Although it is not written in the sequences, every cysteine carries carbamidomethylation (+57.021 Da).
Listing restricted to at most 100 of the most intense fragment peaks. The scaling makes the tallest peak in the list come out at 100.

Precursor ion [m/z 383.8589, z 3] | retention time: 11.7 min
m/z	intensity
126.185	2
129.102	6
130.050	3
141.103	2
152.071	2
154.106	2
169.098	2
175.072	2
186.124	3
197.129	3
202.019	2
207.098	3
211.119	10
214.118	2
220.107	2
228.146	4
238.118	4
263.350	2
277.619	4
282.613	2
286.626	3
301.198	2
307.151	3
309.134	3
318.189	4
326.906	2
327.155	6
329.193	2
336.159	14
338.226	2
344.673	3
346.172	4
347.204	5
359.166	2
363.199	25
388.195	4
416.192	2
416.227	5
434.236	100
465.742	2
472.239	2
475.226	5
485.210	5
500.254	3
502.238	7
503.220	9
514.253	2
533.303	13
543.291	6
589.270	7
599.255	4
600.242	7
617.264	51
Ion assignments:
207.10 y2
363.20 y3
434.24 y4
533.30 y5
359.17 b3
416.19 b4
503.22 b5
617.26 b6
309.13 b6++
472.24 b9++
346.17 y3-NH3
416.23 y4-H2O
465.74 y9-NH3++
485.21 b5-H2O
599.26 b6-H2O
600.24 b6-NH3
514.25 b10-NH3++
175.07 a2
388.20 a4
475.23 a5
589.27 a6
186.12 internal NV-CO
214.12 internal NV
228.15 internal AR
329.19 internal ART
ID: DSRGSNVARTS (almost certain)
Modified residues: none | Chemical formula: C43H76N18O19 | Calculated mass: 1148.5534 Da | Precursor mass error: +1.3 ppm | Matched intensity: 71% | Source protein: BRCA2-interacting transcriptional repressor EMSY (LOC113493186, A0A7E5VEX5) | Species: Trichoplusia ni | Precursor neutral mass: 1148.555 Da

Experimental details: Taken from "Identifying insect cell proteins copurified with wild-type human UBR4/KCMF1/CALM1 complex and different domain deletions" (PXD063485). Derived from Trichoplusia ni. Recorded for this sample: strain: High Five cells; material: purified recombinant human UBR4/KCMF1/CALM1 complex with copurified insect proteins; extract: HisTrap affinity and size-exclusion purification. Protein cleavage by Asp-N. These are HCD spectra acquired on Orbitrap Exploris 480.